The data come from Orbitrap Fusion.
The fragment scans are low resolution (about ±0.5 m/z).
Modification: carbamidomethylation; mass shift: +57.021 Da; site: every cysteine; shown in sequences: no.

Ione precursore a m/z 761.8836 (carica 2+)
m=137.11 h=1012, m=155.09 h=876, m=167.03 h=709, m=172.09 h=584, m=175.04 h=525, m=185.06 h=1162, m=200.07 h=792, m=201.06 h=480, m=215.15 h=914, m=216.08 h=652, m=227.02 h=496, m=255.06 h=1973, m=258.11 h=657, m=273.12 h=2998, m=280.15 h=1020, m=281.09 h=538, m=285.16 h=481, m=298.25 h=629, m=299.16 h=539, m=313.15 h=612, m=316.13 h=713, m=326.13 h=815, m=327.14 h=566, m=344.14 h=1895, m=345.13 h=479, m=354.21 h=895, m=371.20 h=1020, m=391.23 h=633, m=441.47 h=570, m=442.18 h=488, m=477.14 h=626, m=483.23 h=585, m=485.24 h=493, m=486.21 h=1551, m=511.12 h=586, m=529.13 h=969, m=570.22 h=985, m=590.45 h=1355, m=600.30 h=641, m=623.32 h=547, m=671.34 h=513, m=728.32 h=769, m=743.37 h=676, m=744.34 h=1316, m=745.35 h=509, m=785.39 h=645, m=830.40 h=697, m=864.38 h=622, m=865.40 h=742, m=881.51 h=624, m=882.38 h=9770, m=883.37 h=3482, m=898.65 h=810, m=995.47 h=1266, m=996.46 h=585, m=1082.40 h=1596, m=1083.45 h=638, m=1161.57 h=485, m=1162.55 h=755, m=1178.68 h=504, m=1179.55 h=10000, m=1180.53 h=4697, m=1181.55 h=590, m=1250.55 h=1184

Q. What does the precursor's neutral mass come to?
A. 1521.753 Da [(m/z − 1.00728) × 2].

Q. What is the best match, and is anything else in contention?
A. GSQAPSLPNTSEAQK(+8)
Match confidence: 99%

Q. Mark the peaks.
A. 137.11 [y1-H2O]; 155.09 [y1]; 255.06 [b3-H2O]; 273.12 [b3]; 316.13 [a4]; 326.13 [b4-H2O]; 344.14 [b4]; 354.21 [y3]; 483.23 [y4]; 511.12 [b6-NH3]; 570.22 [y5]; 590.45 [y11++]; 623.32 [b7-H2O]; 671.34 [y6]; 785.39 [y7]; 864.38 [y8-H2O]; 865.40 [y8-NH3]; 882.38 [y8]; 883.37 [y8 M+1]; 995.47 [y9]; 996.46 [y9 M+1]; 1082.40 [y10]; 1083.45 [y10 M+1]; 1161.57 [y11-H2O]; 1162.55 [y11-NH3]; 1179.55 [y11]; 1180.53 [y11 M+1]; 1250.55 [y12]

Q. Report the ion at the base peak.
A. m/z 1179.55, ion y11, the last 11 residues (PSLPNTSEAQK), charge 1+.

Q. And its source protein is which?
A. Probable ATP-dependent RNA helicase DDX10 (DDX10, Q13206), residues 601 to 615.

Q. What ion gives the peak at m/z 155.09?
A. m/z 155.09 = y1; the last residue (K), charge 1+.

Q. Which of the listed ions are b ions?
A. b3 and b4.